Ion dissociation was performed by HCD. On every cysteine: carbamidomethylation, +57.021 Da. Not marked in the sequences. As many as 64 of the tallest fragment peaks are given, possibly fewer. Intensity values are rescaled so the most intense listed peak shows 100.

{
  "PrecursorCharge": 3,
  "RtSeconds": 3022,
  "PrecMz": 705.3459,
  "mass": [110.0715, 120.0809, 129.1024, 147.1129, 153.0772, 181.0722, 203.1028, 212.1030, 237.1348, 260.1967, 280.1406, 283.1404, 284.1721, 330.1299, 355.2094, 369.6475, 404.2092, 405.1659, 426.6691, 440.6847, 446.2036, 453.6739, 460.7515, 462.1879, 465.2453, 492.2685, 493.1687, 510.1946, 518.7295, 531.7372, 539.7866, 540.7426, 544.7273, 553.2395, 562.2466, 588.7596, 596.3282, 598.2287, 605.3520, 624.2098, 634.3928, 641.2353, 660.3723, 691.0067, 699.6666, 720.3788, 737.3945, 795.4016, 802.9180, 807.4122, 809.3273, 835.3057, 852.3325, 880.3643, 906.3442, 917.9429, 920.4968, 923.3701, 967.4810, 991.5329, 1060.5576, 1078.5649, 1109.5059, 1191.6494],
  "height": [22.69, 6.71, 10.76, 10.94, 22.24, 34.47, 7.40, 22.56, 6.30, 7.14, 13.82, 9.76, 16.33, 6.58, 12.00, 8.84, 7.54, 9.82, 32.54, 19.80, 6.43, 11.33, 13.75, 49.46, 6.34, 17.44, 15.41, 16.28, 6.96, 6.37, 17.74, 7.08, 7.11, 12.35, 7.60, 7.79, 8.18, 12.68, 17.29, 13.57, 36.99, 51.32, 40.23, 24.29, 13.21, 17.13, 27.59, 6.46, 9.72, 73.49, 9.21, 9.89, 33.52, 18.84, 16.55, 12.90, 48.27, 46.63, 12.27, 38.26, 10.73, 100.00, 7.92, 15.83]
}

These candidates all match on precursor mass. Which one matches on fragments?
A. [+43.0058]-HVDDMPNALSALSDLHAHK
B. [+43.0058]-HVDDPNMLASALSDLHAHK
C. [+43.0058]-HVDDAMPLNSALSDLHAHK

A - [+43.0058]-HVDDMPNALSALSDLHAHK. Matching the b and y ions to the spectrum gives 30 for A, 23 for B and 23 for C.

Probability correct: 0.99
Fragment annotation: 110.0715 = H immonium; 129.1024 = y1-H2O; 147.1129 = y1; 153.0772 = a1; 181.0722 = b1; 212.1030 = int(PN); 280.1406 = b2; 283.1404 = int(PNA); 284.1721 = y2; 330.1299 = int(VDD); 355.2094 = y3; 369.6475 = b6²⁺; 404.2092 = y7²⁺; 426.6691 = b7²⁺; 453.6739 = b8-NH3²⁺; 460.7515 = y8²⁺; 462.1879 = b8²⁺; 492.2685 = y4; 510.1946 = b4; 518.7295 = b9²⁺; 539.7866 = y10²⁺; 553.2395 = b10-H2O²⁺; 562.2466 = b10²⁺; 588.7596 = b11-H2O²⁺; 596.3282 = y11²⁺; 605.3520 = y5; 641.2353 = b5; 699.6666 = p-NH3³⁺; 720.3788 = y6; 737.3945 = y14²⁺; 802.9180 = y15²⁺; 807.4122 = y7; 835.3057 = b7-NH3; 852.3325 = b7; 906.3442 = b8-NH3; 917.9429 = y17²⁺; 920.4968 = y8; 923.3701 = b8; 967.4810 = y18²⁺; 991.5329 = y9; 1060.5576 = y10-H2O; 1078.5649 = y10; 1191.6494 = y11